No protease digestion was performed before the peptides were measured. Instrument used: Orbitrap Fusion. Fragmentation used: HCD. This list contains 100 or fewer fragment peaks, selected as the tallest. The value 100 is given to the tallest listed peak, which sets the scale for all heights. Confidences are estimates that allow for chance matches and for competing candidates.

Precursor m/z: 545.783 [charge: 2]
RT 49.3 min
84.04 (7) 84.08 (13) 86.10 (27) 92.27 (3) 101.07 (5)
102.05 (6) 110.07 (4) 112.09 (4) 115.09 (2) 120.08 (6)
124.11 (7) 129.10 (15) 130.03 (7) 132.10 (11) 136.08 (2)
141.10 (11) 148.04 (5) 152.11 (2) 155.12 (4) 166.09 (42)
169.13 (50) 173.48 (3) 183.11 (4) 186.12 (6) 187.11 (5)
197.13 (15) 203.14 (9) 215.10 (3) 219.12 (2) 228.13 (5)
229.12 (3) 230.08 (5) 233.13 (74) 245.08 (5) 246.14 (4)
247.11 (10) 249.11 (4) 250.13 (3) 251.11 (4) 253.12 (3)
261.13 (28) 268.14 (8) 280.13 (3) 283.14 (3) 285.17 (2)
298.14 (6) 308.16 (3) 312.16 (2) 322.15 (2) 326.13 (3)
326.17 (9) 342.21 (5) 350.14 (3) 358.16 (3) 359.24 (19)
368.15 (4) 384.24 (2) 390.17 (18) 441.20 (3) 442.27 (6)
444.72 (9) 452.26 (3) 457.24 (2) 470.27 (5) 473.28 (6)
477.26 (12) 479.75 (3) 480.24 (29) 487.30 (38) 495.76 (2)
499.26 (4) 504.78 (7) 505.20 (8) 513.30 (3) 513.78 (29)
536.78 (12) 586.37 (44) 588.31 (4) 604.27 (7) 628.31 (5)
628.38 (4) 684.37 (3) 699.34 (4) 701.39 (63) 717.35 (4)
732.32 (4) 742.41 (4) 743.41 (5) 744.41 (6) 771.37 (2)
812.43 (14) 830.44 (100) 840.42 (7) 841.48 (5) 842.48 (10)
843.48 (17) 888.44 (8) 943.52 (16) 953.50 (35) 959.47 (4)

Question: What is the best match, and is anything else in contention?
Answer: M(+15.99)LEDVQRAL, almost certain

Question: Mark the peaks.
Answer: immonium E-18 at 84.04; immonium L/I at 86.10; immonium Q at 101.07; immonium E at 102.05; immonium R-17 at 112.09; y1 at 132.10; int. DV-28 at 187.11; b2-64 at 197.13; y2 at 203.14; int. DV at 215.10; int. VQ at 228.13; a2 at 233.13; int. ED at 245.08; b2 at 261.13; int. QR at 285.17; b3-64 at 326.17; y3-17 at 342.21; int. LED at 358.16; y3 at 359.24; int. VQR at 384.24; b3 at 390.17; b4-64 at 441.20; b7^2 at 444.72; y4-17 at 470.27; b8^2 at 480.24; y4 at 487.30; int. DVQR at 499.26; b4 at 505.20; precursor-64^2 at 513.78; precursor-18^2 at 536.78; y5 at 586.37; b5 at 604.27; y6-17 at 684.37; y6 at 701.39; b6 at 732.32; y7-18 at 812.43; y7 at 830.44; y8 at 943.52